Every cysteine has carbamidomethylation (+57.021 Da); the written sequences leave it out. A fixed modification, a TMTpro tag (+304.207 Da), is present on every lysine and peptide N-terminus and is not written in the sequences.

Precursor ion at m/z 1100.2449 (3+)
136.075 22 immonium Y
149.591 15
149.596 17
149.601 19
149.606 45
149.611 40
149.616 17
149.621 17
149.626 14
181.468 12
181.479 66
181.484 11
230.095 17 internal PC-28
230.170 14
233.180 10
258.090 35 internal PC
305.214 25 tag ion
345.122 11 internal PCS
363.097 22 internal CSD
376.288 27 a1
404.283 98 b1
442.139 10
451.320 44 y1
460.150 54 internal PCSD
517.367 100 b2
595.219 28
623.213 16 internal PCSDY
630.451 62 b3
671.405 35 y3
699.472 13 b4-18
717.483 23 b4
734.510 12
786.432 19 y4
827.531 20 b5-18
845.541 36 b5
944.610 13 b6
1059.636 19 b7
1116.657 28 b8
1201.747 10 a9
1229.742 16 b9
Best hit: VILSQVDGIPCSDYINASYIDGYK (prob. 99%)
Mods: only the fixed ones; Calculated mass: 3297.7088 Da; Precursor error: +1.2 ppm; Intensity explained: 69%; Bond coverage: 12 of 23; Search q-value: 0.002; Source protein: Receptor-type tyrosine-protein phosphatase epsilon (Ptpre, P49446); Location: 175-198; Protein's organism: Mus musculus; Observed mass: 3297.713 Da

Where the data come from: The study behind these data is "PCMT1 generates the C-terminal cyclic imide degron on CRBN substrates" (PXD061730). The study covers Homo sapiens and Mus musculus. Sample details: run type: fraction series; material: hippocampus; tmt channels: wild type and Crbn knockout mice (4 each); fraction: 14. The protein sample was treated with trypsin for digestion. Tandem mass spectra were obtained on Orbitrap Eclipse by means of HCD fragmentation.